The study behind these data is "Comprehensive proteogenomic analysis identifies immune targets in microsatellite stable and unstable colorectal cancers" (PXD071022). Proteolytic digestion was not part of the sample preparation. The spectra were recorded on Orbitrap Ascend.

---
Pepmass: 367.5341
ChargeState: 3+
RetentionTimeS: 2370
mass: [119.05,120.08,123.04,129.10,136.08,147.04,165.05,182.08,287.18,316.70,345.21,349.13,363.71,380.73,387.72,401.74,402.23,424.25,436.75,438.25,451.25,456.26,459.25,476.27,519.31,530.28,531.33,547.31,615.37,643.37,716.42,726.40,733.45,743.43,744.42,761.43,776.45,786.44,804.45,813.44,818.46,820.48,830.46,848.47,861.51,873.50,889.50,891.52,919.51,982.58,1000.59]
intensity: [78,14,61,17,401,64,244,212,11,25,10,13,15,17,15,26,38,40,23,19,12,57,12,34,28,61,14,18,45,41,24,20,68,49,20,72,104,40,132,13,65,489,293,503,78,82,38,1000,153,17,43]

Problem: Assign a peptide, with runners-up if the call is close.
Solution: RYRAITSAY
P(correct): 99%

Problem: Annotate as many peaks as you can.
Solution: imm. Y at 136.08; y1 at 182.08; b8-18^2 at 451.25; b3-17 at 459.25; b3 at 476.27; a4 at 519.31; b4-17 at 530.28; b4 at 547.31; b5-17 at 643.37; a6 at 733.45; b6-18 at 743.43; b6-17 at 744.42; b6 at 761.43; a7 at 820.48; b7-18 at 830.46; b7 at 848.47; a8 at 891.52; b8 at 919.51

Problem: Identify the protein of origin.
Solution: Ras-related protein Rab-25 (RAB25, P57735), residues 73 to 81 (not unique: other genes encoding it, 2).